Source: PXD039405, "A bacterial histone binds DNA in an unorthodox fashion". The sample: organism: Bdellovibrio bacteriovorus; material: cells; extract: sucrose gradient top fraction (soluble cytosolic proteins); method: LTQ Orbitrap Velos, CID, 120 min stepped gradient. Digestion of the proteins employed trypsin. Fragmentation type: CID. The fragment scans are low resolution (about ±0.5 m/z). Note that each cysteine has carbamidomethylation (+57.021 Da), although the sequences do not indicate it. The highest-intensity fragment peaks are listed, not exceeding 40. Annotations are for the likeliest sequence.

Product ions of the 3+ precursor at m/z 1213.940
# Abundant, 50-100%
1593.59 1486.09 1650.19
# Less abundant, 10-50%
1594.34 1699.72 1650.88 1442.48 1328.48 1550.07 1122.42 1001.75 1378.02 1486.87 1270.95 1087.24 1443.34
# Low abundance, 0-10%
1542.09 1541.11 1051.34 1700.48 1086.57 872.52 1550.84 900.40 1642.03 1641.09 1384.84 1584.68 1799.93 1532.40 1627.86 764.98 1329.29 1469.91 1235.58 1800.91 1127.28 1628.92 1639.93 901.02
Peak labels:
872.52  y8
764.98  y15(2+)
1627.86  y16 +V
1799.93  y18 +GD
900.40  y18(2+)
1001.75  y20(2+) +SD
1051.34  y21(2+) +V
1086.57  y22(2+) +A
1122.42  y23(2+) +A
1235.58  y25(2+) +LL
1270.95  y26(2+) +A
1328.48  y27(2+) +D
1378.02  y28(2+) +V
1442.48  y29(2+) +E
1486.09  y30(2+) +S
1550.07  y31(2+) +Q
1593.59  y32(2+) +S
1650.19  y33(2+) +L
1699.72  y34(2+) +V
1541.11  y31-H2O(2+) or y31-NH3(2+)
1628.92  y16 iso1
1800.91  y18 iso1
Candidates:
* NQVLSQSEVDALLAAVSDGDVGSPEASKPETQNVGK	very strong, 99%
Modifications: none; Formula: C152H251N43O60; Theoretical neutral mass: 3638.7911 Da; Matched intensity: 72%; Backbone bonds with an ion: 18 of 35; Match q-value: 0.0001; Residues the ladder does not order: N1-Q2, S17-D18, G19-D20, G22-K28, P29-K36